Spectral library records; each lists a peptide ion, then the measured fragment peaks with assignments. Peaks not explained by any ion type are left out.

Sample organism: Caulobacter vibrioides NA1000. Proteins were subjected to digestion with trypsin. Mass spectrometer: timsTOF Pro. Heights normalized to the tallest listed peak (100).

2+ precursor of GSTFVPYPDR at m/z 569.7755
228.100: 2.6 b3-H2O+,
246.104: 1.9 b3+,
365.178: 2.1 y6-NH3++,
370.170: 1.9 y3-NH3+,
375.162: 5.7 b4-H2O+,
387.197: 4.2 y3+,
393.176: 2.8 b4+,
464.249: 4.0 a5+,
492.240: 2.1 b5+,
550.256: 2.6 y4+,
630.285: 2.7 y5-NH3+,
647.313: 100.0 y5+,
746.384: 13.5 y6+,
893.447: 4.9 y7+,
976.481: 3.4 y8-H2O+
Match probability: 99%

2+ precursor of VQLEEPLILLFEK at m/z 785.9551
228.134: 40.7 b2+,
324.194: 10.0 b3-NH3+,
341.220: 7.6 b3+,
372.175: 7.1 internal LEE,
423.223: 16.6 y3+,
452.249: 9.4 b4-H2O+,
453.226: 10.3 b4-NH3+,
470.255: 14.3 b4+,
536.303: 15.7 y4+,
550.396: 13.2 internal PLILL,
599.304: 17.7 b5+,
649.391: 33.3 y5+,
672.382: 8.4 y11++,
727.423: 12.7 y12-H2O++,
727.920: 30.1 y12-NH3++,
736.428: 8.4 y12++,
762.480: 7.9 y6+,
972.607: 100.0 y8+,
1101.647: 53.1 y9+,
1230.701: 58.3 y10+,
1343.783: 45.6 y11+
Match probability: 99%

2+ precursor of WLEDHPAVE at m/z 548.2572
272.171: 29.2 a2+,
415.213: 45.6 y4+,
425.201: 8.5 b7++,
479.188: 7.8 internal EDHP,
495.222: 9.7 internal LEDH,
534.259: 8.6 y5-H2O+,
539.737: 12.4 p-NH3++,
552.278: 21.2 y5+,
649.296: 8.5 y6-H2O+,
667.300: 21.6 y6+,
778.337: 42.8 b6+,
796.346: 100.0 y7+,
909.428: 25.8 y8+,
948.461: 6.0 b8+
Match probability: 99%

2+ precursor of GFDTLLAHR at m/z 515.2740
205.093: 5.7 b2+,
320.122: 8.6 b3+,
328.224: 4.7 internal TLL,
330.164: 4.3 internal DTL,
364.151: 5.8 internal FDT,
383.214: 61.9 y3+,
403.160: 13.5 b4-H2O+,
404.229: 8.6 y7-H2O++,
421.174: 13.1 b4+,
478.259: 9.7 y8-NH3++,
496.297: 85.6 y4+,
609.383: 96.6 y5+,
710.428: 36.7 y6+,
807.446: 9.5 y7-H2O+,
808.416: 5.1 y7-NH3+,
825.456: 100.0 y7+
Match probability: 99%

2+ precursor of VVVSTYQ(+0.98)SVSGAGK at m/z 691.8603
199.146: 13.0 b2+,
298.210: 35.9 b3+,
385.246: 13.2 b4+,
419.223: 42.7 y5+,
468.278: 34.6 b5-H2O+,
490.737: 8.0 y10-H2O++,
491.232: 8.9 y10-NH3++,
518.289: 27.7 y6+,
534.249: 28.2 y11-H2O++,
534.744: 9.3 y11-NH3++,
592.788: 9.9 y12++,
605.325: 34.2 y7+,
633.319: 8.7 y13-H2O++,
642.321: 12.4 y13++,
682.861: 6.9 p-H2O++,
734.361: 62.3 y8+,
778.391: 9.3 b7+,
880.422: 6.8 y9-NH3+,
897.437: 54.3 y9+,
998.475: 48.3 y10+,
1085.510: 100.0 y11+,
1184.578: 75.2 y12+
Match probability: 99%

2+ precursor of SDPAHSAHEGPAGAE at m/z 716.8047
501.228: 3.3 y6+,
508.215: 1.5 b5+,
606.772: 1.2 y13-H2O++,
643.281: 4.6 b14++,
707.800: 2.8 p-H2O++,
925.400: 2.0 y10+,
932.381: 1.6 b9+,
989.396: 1.1 b10+,
1062.459: 7.9 y11+,
1157.494: 7.6 b12+,
1230.545: 35.5 y13+,
1285.554: 10.8 b14+,
1432.606: 100.0 p+
Match probability: 99%